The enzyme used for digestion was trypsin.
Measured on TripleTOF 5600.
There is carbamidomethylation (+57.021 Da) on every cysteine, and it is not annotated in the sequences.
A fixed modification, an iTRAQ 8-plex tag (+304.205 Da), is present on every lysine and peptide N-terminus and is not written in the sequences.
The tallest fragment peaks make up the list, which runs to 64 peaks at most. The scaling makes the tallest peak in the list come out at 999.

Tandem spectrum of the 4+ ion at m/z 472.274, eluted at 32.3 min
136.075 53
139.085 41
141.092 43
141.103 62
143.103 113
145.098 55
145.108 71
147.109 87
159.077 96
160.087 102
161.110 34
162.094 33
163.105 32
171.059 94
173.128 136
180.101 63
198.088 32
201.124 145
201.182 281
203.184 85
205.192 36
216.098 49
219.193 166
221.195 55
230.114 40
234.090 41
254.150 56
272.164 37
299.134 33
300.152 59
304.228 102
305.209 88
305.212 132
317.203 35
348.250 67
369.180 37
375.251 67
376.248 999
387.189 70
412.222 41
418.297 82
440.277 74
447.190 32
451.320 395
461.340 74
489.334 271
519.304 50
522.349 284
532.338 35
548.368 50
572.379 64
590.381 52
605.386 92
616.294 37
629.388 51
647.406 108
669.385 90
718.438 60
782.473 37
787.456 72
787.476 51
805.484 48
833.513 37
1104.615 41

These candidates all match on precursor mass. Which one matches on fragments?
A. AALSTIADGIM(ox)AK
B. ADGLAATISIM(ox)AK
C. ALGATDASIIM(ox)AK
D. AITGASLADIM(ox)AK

It's D: AITGASLADIM(ox)AK.

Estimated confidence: secure, 99%
Ion assignments: {"y1": 451.320, "y2": 522.349, "y3": 669.385, "y4": 782.473, "b1": 376.248, "b2": 489.334, "b3": 590.381, "b4": 647.406, "b5": 718.438, "b9": 1104.615, "b4-H2O": 629.388, "b6-H2O": 787.456, "a1": 348.250, "a2": 461.340, "internal TG": 159.077, "internal SL-CO": 173.128, "internal GAS-H2O": 198.088, "internal SL": 201.124, "internal GAS": 216.098, "internal TGA": 230.114, "internal LAD": 300.152, "internal SLAD": 387.189, "internal ADIM(ox)": 447.190, "tag ion": 305.212}